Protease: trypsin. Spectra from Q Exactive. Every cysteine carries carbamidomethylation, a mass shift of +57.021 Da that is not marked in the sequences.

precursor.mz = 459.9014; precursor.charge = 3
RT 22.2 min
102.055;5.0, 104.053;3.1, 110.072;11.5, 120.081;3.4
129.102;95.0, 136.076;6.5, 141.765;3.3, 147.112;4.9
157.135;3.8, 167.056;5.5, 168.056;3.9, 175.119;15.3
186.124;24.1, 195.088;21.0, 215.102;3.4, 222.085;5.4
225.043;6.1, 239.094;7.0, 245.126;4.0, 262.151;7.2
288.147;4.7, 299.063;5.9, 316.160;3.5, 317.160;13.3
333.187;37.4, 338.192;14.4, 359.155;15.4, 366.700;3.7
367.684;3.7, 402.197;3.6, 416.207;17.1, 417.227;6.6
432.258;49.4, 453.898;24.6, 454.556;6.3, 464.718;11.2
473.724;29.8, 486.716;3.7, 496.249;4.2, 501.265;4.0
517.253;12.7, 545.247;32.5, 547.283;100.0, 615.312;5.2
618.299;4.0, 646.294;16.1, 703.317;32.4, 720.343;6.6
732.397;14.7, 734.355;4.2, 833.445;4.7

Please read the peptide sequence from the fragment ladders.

The neutral mass calculated from the precursor m/z 459.9014 and charge 3+ is 1376.682 Da.

y fragments, read from the C-terminus, starting with one water and one proton (19.018):
y1 175.119: +156.101 = R
y2 262.151: +87.032 = S
y3 333.187: +71.036 = A
y4 432.258: +99.071 = V
y5 547.283: +115.025 = D
y7 732.397: +185.114 = possibly G + K
y8 833.445: +101.048 = T
Intact peptide (MH+) less the final y ion: 544.24 = residues not identified by this step

b ions: N-terminus first, starting mass one proton (1.007):
b2 288.147: +287.140 = possibly M + R, or T + W
b3 416.207: +128.060 = Q
b4 545.247: +129.040 = E
b5 646.294: +101.047 = T
b6 703.317: +57.023 = G

From b 703.317, y 547.283 and the neutral mass: 128.10 = K

Partial sequence: <gap 287.140>QETGKDVASR.

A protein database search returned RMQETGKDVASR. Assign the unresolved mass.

RM weighs 287.142, for the gap of 287.140.
The whole peptide comes to 1376.683 Da, against 1376.682 measured.

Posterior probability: 99%
Peak labels: 547.283 is y5 | 432.258 is y4 | 333.187 is y3 | 545.247 is b4 | 703.317 is b6 | 473.724 is b8²⁺ | 453.898 is p-H2O³⁺ | 186.124 is int GK | 416.207 is b3 | 646.294 is b5 | 359.155 is int QET | 175.119 is y1 | 732.397 is y7 | 338.192 is y6²⁺ | 517.253 is a4 | 464.718 is b8-H2O²⁺ | 262.151 is y2 | 417.227 is y8²⁺ | 102.055 is immonium E | 833.445 is y8 | 288.147 is b2 | 245.126 is y2-NH3 | 618.299 is a5 | 366.700 is y7²⁺ | 402.197 is int TGKD | 316.160 is y3-NH3 | 215.102 is int DV | 104.053 is immonium M